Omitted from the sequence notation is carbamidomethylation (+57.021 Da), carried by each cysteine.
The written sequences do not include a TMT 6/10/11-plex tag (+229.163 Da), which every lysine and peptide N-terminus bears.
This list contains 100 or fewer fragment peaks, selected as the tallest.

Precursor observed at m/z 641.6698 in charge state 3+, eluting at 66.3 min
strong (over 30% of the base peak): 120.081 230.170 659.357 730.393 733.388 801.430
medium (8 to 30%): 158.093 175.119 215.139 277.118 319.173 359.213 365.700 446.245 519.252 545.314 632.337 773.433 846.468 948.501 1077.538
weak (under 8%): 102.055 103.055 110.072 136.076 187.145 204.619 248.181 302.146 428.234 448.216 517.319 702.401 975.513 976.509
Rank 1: ESVNAAFELTLAEGSR, firm, 99%
Precursor mass error: -3.8 ppm
Matched intensity: 94%
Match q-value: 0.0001
Source protein: Enoyl-CoA hydratase, mitochondrial (echs1, Q7ZZ04)
Position in protein: 243-258
Organism: Danio rerio
Observed mass: 1921.988 Da
Order not shown by the fragments: G14-S15
Marked peaks: 102.055 imm(E), 120.081 imm(F), 158.093 y1-NH3, 175.119 y1, 187.145 LT-CO internal, 215.139 LT internal, 230.170 whole tag, 277.118 FE internal, 302.146 y3-NH3, 319.173 y3, 359.213 b1, 428.234 b2-H2O, 446.245 b2, 448.216 y4, 517.319 a3, 519.252 y5, 545.314 b3, 632.337 y6, 659.357 b4, 702.401 a5, 730.393 b5, 733.388 y7, 773.433 a6, 801.430 b6, 846.468 y8, 948.501 b7, 975.513 y9, 976.509 y9+i, 1077.538 b8

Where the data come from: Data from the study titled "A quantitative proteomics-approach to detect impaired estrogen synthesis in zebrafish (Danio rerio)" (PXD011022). The biological source of the sample is Danio rerio. The sample: material: liver; time: 21 days exposure. Peptides were generated by digestion with trypsin. Instrument | Q Exactive.